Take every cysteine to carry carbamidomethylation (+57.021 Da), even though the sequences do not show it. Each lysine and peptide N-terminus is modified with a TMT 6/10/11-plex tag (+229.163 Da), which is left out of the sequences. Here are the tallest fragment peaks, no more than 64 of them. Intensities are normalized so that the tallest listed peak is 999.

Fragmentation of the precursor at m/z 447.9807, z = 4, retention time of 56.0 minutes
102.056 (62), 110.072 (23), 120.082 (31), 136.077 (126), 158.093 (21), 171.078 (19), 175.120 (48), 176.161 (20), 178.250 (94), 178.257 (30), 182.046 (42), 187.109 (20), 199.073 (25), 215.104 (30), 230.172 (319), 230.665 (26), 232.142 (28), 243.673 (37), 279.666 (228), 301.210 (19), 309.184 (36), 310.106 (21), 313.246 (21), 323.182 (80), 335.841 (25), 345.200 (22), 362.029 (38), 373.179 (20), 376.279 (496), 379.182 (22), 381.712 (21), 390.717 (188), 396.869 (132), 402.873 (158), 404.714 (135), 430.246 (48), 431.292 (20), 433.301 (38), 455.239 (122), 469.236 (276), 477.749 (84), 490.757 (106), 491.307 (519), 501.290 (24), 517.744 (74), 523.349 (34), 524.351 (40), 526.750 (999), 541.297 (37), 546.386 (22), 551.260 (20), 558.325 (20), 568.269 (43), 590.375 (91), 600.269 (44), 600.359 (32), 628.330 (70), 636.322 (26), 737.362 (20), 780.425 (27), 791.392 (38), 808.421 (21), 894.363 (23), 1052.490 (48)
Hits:
1) RGDSYEDM(ox)VDK 99%
Mods: oxidation on M8; Calculated mass: 1787.8766 Da; Share of listed intensity explained: 67%; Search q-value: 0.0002; Species: Desulfitobacterium hafniense; Observed mass: 1787.894 Da; Residues the ladder does not order: R1-D3
Peak assignments: 376.279 (y1); 491.307 (y2); 590.375 (y3); 558.325 (b3); 279.666 (b3++); 323.182 (b4++); 808.421 (b5); 404.714 (b5++); 469.236 (b6++); 1052.490 (b7); 526.750 (b7++); 600.269 (b8++); 541.297 (b3-NH3); 628.330 (b4-NH3); 791.392 (b5-NH3); 517.744 (b7-H2O++); 780.425 (a5); 187.109 (internal-VD-CO); 215.104 (internal-VD); 102.056 (E immonium); 136.077 (Y immonium); 230.172 (cleaved tag)

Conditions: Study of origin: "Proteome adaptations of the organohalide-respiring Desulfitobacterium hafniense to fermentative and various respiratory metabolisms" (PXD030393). The sample under study is from Desulfitobacterium hafniense DCB-2. Proteolytic enzyme: trypsin. The instrument was Orbitrap Fusion Lumos, and the fragmentation method was HCD.